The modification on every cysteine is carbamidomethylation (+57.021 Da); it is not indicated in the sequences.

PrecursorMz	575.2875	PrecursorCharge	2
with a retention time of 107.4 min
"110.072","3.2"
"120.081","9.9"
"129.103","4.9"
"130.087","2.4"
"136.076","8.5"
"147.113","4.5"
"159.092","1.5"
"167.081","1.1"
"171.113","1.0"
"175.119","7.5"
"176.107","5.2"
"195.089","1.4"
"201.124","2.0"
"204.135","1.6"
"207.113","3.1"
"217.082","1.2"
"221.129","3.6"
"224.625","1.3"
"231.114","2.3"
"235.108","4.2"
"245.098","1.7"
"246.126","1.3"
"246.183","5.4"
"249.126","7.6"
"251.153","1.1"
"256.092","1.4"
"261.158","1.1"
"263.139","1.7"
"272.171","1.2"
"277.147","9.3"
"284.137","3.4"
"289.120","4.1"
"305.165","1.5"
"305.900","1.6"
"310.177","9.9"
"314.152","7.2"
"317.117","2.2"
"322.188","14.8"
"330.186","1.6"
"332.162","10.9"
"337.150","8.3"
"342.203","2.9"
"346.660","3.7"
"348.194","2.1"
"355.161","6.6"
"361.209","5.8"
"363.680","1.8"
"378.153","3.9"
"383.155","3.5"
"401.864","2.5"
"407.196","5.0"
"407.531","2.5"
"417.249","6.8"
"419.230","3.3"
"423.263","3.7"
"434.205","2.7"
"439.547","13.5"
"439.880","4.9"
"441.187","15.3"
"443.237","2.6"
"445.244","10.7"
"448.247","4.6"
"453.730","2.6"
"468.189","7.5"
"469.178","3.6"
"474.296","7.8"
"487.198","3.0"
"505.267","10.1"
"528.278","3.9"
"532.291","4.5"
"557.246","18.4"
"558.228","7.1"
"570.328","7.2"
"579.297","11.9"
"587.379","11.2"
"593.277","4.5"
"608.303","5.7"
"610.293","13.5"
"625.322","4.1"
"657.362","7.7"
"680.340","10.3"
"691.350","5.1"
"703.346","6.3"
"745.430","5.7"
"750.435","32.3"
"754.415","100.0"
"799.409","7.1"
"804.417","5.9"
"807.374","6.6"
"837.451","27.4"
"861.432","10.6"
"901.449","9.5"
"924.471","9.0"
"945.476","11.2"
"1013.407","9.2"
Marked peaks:
m/z 120.08: imm. F
m/z 129.10: y1-H2O
m/z 130.09: y1-NH3
m/z 136.08: imm. Y
m/z 147.11: y1
m/z 221.13: a2
m/z 231.11: b2-H2O
m/z 249.13: b2
m/z 310.18: y2
m/z 332.16: b3-CH4SO
m/z 348.19: int(SFL)
m/z 378.15: b3-H2O
m/z 423.26: y3
m/z 445.24: int(PSFL)
m/z 570.33: y4
m/z 657.36: y5
m/z 754.42: y6
m/z 837.45: y7-CH4SO
m/z 901.45: y7
Peptide call: FTM[+15.9949]PSFLYK
Confidence: 0.99
Other contenders: -
Modifications: oxidation on M3; Elemental formula: C56H80N10O14S; Theoretical neutral mass: 1148.5576 Da; Precursor mass error: +2.5 ppm; Backbone bonds with an ion: 7 of 8; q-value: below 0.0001

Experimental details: Species in the dataset: Homo sapiens and Toxoplasma gondii RH. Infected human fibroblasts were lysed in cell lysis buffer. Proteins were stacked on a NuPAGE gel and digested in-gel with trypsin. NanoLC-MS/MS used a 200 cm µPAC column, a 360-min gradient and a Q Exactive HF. Digestion of the proteins employed trypsin. Instrument for these spectra: Q Exactive HF.